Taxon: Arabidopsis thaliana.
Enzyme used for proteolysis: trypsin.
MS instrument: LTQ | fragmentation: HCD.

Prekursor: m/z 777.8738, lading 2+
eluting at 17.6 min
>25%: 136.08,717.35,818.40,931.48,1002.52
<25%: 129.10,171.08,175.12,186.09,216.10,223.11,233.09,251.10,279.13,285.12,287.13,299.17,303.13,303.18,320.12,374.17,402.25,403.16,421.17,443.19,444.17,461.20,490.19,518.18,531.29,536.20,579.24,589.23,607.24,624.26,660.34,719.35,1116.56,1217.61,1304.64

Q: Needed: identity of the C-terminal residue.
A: Arginine (R).

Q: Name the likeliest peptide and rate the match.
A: YSSTNAITGEEVQR - almost certain

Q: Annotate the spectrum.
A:
  175.12 y1
  303.18 y2
  402.25 y3
  531.29 y4
  660.34 y5
  717.35 y6
  818.40 y7
  931.48 y8
  1002.52 y9
  1116.56 y10
  1217.61 y11
  1304.64 y12
  251.10 b2
  624.26 b6
  233.09 b2-H2O
  320.12 b3-H2O
  421.17 b4-H2O
  536.20 b5-NH3
  607.24 b6-NH3
  223.11 a2
  186.09 internal NA
  216.10 internal TN
  285.12 internal STN-H2O
  287.13 internal TNA
  299.17 internal NAI
  303.13 internal STN
  374.17 internal STNA
  136.08 imm. Y